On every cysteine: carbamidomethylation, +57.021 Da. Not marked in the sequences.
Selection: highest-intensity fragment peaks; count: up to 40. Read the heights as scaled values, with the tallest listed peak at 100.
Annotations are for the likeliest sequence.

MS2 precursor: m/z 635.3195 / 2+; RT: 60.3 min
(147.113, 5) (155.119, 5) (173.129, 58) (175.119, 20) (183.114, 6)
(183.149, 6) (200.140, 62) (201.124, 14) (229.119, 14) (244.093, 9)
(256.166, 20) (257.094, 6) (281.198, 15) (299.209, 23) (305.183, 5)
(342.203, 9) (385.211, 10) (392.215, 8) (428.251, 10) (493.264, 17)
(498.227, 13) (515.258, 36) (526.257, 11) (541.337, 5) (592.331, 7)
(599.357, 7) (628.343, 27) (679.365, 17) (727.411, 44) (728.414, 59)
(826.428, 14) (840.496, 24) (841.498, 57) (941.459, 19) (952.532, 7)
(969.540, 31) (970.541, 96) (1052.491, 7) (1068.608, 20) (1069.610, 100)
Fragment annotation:
147.113 y1 +K
305.183 y3 +SA
392.215 y4 +S
493.264 y5 +T
592.331 y6 +V
679.365 y7 +S
826.428 y8 +F
941.459 y9 +D
201.124 b2 +SL
1052.491 b10
526.257 y10-H2O++
183.114 b2-H2O
173.129 a2
Candidates, best first:
* SLQDFSVTSSAK, probability 99%
Modifications: none
Mass error: -0.3 ppm
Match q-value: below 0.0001
Species: Bombyx mori
Order not shown by the fragments: S1-L2
Probably co-isolated: AKVEIVLPNER (2+), giving y1 175.119, b2 200.140, b3 299.209, b4 428.251, y4 515.258, b5 541.337, y5 628.343, y6 727.411, y7 840.496, y8 969.540, y9 1068.608

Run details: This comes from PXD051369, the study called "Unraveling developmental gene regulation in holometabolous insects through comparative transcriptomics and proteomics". Organism(s): Bombyx mori. Experimental condition: material: whole animal; time: pupa, day 3 post-pupation; stage: pupa. Protein digestion was performed with trypsin. Spectra from Orbitrap Exploris 480, fragmentation method HCD.